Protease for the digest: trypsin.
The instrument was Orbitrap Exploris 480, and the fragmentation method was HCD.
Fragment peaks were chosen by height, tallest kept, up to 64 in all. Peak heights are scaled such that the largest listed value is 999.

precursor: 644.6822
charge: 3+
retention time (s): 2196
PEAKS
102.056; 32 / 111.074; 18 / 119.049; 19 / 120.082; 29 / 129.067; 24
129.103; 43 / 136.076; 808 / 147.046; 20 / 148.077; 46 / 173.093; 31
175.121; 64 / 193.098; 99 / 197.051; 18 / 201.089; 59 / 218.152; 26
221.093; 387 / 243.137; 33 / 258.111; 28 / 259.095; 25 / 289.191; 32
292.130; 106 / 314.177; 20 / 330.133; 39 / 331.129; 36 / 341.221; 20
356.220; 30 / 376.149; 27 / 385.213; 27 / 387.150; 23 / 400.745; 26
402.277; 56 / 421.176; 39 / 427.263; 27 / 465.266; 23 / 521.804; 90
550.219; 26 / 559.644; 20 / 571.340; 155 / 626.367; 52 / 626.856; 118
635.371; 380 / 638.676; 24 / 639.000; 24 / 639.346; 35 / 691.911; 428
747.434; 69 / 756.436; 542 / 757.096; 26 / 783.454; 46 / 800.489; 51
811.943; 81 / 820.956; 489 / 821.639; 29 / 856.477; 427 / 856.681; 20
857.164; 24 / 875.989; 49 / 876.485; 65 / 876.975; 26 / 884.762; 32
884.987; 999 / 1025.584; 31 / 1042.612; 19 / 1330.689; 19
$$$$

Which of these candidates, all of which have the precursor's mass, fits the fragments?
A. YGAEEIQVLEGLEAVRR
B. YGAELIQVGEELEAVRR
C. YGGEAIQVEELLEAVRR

A, i.e. YGAEEIQVLEGLEAVRR. Count the b and y ions that match: 17 for A, 8 for B and 4 for C.

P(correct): 0.99
Peak identities: imm. E at 102.056, internal GA at 129.067, imm. Y at 136.076, internal AE-CO at 173.093, y1 at 175.121, a2 at 193.098, internal AE at 201.089, b2 at 221.093, internal EI at 243.137, internal GAE at 258.111, internal EE at 259.095, b3 at 292.130, internal AEE at 330.133, internal IQV at 341.221, y7++ at 400.745, b4 at 421.176, y8++ at 465.266, y9++ at 521.804, b5 at 550.219, y10++ at 571.340, y11-H2O++ at 626.367, y11-NH3++ at 626.856, y11++ at 635.371, precursor-H2O+++ at 638.676, precursor-NH3+++ at 639.000, y12++ at 691.911, y13-H2O++ at 747.434, y13++ at 756.436, y7-NH3 at 783.454, y7 at 800.489, y14-H2O++ at 811.943, y14++ at 820.956, y15++ at 856.477, y16-H2O++ at 875.989, y16-NH3++ at 876.485, y16++ at 884.987, y9-NH3 at 1025.584, y9 at 1042.612